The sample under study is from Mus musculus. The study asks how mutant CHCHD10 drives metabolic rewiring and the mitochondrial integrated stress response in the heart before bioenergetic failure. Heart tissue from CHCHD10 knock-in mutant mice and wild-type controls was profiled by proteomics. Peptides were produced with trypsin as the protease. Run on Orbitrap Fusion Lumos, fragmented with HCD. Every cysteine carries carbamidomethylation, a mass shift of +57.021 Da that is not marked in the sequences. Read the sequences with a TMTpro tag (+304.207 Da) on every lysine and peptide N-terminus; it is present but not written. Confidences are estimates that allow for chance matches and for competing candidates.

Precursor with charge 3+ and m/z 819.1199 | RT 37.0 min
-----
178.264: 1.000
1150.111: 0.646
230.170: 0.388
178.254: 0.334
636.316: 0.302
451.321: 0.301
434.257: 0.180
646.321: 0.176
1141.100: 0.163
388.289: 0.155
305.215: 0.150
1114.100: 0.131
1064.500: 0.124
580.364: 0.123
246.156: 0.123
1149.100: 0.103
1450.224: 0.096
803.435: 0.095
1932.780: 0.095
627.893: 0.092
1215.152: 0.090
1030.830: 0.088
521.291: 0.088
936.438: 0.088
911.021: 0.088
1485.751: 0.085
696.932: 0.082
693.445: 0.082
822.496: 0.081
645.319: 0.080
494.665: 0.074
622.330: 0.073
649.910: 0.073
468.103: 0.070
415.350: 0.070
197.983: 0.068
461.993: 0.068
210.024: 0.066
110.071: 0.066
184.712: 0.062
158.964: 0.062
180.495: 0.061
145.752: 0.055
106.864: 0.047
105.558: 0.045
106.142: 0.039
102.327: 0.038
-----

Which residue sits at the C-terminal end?
K, lysine.

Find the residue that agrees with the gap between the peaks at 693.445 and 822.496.
The separation is 129.051, consistent with glutamate (E) at residue mass 129.043.

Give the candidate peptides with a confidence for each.
ESDWNQHKELEK (confidence 0.99)

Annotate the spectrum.
y1	451.321
y2	580.364
y3	693.445
y4	822.496
y5²⁺	627.893
b1	434.257
b2	521.291
b3	636.316
b5	936.438
b6	1064.500
immonium H	110.071
whole tag	305.215

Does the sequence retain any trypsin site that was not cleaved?
Count: 1. Location: after K8.

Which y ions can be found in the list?
y1, y2, y3, y4 and y5.

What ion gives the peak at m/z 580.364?
m/z 580.364 is identified as y2, representing the last 2 residues (EK), charge 1+.

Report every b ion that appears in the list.
b1, b2, b3, b5 and b6.